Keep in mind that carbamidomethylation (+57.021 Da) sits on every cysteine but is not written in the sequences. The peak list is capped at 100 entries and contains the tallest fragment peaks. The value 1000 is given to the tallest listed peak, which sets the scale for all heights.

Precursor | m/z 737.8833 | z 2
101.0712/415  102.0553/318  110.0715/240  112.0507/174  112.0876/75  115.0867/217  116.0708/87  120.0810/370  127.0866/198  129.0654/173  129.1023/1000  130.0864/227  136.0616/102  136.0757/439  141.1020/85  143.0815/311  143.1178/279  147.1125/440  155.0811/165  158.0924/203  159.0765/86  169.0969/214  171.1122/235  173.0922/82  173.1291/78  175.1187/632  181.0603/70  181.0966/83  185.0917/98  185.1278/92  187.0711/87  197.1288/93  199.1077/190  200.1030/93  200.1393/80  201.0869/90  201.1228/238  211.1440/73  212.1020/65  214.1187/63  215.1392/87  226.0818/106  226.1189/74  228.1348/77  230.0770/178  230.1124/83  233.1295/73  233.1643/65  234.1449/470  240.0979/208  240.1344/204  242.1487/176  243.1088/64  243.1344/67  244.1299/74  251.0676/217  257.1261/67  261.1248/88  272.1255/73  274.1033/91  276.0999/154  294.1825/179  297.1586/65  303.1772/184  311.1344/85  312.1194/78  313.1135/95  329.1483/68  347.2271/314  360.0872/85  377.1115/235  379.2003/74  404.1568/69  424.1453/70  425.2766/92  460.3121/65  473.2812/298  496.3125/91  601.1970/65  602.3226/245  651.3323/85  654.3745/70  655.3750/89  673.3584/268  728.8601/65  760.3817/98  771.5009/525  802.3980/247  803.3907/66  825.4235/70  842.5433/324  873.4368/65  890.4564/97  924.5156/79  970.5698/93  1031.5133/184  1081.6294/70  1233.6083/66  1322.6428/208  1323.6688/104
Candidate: DNM[+15.9949]QQAPTLLISK (very strong)
Modifications: oxidation on M3 | Formula: C62H107N17O22S | Error: +1.6 ppm | Share of listed intensity explained: 25% | Cleavages seen: 7 of 12 | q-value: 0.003 | Protein match: Uncharacterized protein (D9Q98_006435, A0A9D4TKD1) | Residues: 210-222 | Species: Chlorella vulgaris | Residues whose order the peaks leave open: D1-N2, Q4-A6, P7-L9
Peaks accounted for:
imm(Q): 101.0712
y1-H2O: 129.1023
y1-NH3: 130.0864
y1: 147.1125
b2: 230.0770
y2: 234.1449
b3-CH4SO: 313.1135
y3: 347.2271
b3-NH3: 360.0872
b3: 377.1115
y4: 460.3121
y7: 771.5009
y10-NH3: 1081.6294

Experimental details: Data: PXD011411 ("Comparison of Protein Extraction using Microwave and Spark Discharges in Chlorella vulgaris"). Species of origin: Chlorella vulgaris. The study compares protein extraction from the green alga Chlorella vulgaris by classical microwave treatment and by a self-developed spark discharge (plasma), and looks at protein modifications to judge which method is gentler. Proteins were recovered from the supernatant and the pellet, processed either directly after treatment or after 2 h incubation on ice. Pellets bead-homogenised in TRIS/NaCl/TCEP buffer with CHAPS rinse; acetone precipitation, TCEP reduction, iodoacetamide alkylation, trypsin digestion, C18 stage-tip desalting; nano-LC reversed-phase C18 245 min gradient on Q Exactive, DDA Top10 HCD, label-free. Conditions of this sample: material: whole cells; treatment: spark discharge; extract: pellet; time: directly processed. Protease for the digest: trypsin. Instrument: Q Exactive; fragmentation: HCD.